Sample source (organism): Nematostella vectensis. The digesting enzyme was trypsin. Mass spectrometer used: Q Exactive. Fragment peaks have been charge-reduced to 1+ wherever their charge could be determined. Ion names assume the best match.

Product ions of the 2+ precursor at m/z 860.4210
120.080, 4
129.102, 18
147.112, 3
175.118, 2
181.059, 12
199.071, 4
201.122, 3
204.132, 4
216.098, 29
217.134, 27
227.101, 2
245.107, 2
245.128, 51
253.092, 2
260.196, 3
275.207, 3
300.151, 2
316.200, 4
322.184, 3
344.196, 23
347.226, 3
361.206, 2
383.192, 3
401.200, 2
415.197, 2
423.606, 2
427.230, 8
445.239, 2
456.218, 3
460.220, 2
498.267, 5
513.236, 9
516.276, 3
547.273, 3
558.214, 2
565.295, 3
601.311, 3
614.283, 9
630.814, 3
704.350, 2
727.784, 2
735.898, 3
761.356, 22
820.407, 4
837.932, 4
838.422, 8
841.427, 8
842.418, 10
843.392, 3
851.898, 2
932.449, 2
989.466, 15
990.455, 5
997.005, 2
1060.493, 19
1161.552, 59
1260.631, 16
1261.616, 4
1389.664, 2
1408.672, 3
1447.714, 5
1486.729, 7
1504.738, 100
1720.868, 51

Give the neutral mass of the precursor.
1718.827 Da, obtained as 2 × (m/z − 1.00728).

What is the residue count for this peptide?
Its length is 16 residues.

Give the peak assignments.
y1 147.112
y2 204.132
y4 456.218
y5 513.236
y6 614.283
y7 761.356
y9 989.466
y10 1060.493
y11 1161.552
y12 1260.631
y12^2 630.814
y13^2 704.350
y14 1504.738
b2 216.098
b4 460.220
y1-H2O 129.102
y13-H2O 1389.664
y14-H2O 1486.729
b2-NH3 199.071
b8-NH3 843.392
prec-NH3^2 851.898
int VT 201.122
int PF-CO 217.134
int PF 245.128
int HD 253.092
int PFV 344.196
int VTAE 401.200
imm(F) 120.080

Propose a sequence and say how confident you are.
SQPFVTAEVFTGHDGK - 0.99

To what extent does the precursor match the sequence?
Error +0.6 ppm vs. calculated m/z 860.4205.

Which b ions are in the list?
b2 and b4.